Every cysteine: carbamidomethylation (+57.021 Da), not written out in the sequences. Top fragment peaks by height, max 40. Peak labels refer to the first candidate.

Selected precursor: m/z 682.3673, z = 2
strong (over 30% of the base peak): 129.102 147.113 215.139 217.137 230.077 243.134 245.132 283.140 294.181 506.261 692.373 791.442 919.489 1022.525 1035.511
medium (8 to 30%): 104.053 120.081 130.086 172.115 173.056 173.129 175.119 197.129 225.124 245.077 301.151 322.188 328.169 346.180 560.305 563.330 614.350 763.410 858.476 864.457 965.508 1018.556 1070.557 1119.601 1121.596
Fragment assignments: y1 +R (175.119) | y2 +F (322.188) | y5 +QLE (692.373) | y6 +A (763.410) | y7 +T (864.457) | y8 +T (965.508) | y9 +G (1022.525) | y10 +V (1121.596) | b2 +EL (243.134) | b2-H2O (225.124) | a2 (215.139) | internal TAQ-H2O (283.140) | internal TAQ (301.151) | imm(F) (120.081)
Peptide: ELVGTTAQLEFR (prob. 99%)
Elemental formula: C60H98N16O20 | Precursor mass error: +4.2 ppm | Backbone bonds with an ion: 8 of 11 | From protein: Protein translocase subunit SecD (secD, Q1D3B6) | Species: Myxococcus xanthus | Neutral mass: 1362.720 Da
Probable second peptide in the scan: GDGVDEVEFQLR (2+), giving b2 (173.056) | b3 (230.077) | y4 (563.330) | y6 (791.442) | y8 (1035.511)

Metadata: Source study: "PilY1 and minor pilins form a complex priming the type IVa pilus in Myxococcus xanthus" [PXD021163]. Source organism: Myxococcus xanthus DK 1622. Experimental condition: strain: DK1622 derivative. Proteins were digested with trypsin. What were the spectra measured on? Q Exactive.